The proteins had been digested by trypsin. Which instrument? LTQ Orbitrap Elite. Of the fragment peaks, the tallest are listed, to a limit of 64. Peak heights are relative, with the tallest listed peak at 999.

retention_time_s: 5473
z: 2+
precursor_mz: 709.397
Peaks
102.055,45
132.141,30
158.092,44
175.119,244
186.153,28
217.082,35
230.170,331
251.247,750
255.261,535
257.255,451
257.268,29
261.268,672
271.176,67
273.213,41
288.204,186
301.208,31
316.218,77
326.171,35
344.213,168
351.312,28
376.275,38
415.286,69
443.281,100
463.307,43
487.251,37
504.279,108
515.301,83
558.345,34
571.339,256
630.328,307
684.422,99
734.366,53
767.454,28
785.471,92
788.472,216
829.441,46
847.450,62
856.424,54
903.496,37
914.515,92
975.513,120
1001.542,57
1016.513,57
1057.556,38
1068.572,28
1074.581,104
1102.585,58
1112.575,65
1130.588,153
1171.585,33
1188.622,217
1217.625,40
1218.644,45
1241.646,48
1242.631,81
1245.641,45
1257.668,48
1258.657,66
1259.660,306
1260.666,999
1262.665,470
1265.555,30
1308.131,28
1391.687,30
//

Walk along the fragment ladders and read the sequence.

The precursor appears at m/z 709.397 with charge 2+; its neutral mass is 1416.779 Da.

y series read C-terminus first; origin at water plus a proton (19.018):
y1 175.119: +156.101 = R
y2 288.204: +113.085 = L/I
y4 504.279: +216.075 = a mass that would fit D + T, or E + S
y6 734.366: +230.087 = a mass that would fit E + T
y7 847.450: +113.084 = L/I
y8 975.513: +128.063 = Q
y9 1074.581: +99.068 = V
From the last y ion to the whole peptide (MH+): 343.21 = N with the terminal +229.16

b ladder as read from the N-terminus, with a proton (1.007) as the base:
b1 344.213: +343.206 = N with the terminal +229.16
b2 443.281: +99.068 = V
b3 571.339: +128.058 = Q
b4 684.422: +113.083 = L/I
b5 785.471: +101.049 = T
b6 914.515: +129.044 = E
b7 1001.542: +87.027 = S
b8 1130.588: +129.046 = E
Gap from the last b ion to MH+ - H2O: 269.19 = a mass that would fit L/I + R

Sequence matched: (+229.16)-NVQLTESEIR (theoretical mass 1416.778 Da). The steps do not tell L from I, so the letters chosen there are not shown by the ladders.

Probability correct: 0.99
Fragment matches:
mz,ion
175.119,y1
288.204,y2
504.279,y4
734.366,y6
847.450,y7
975.513,y8
1074.581,y9
344.213,b1
443.281,b2
571.339,b3
684.422,b4
785.471,b5
914.515,b6
1001.542,b7
1130.588,b8
158.092,y1-NH3
271.176,y2-NH3
487.251,y4-NH3
829.441,y7-H2O
1057.556,y9-NH3
767.454,b5-H2O
1112.575,b8-H2O
316.218,a1
415.286,a2
102.055,Imm-E
230.170,intact tag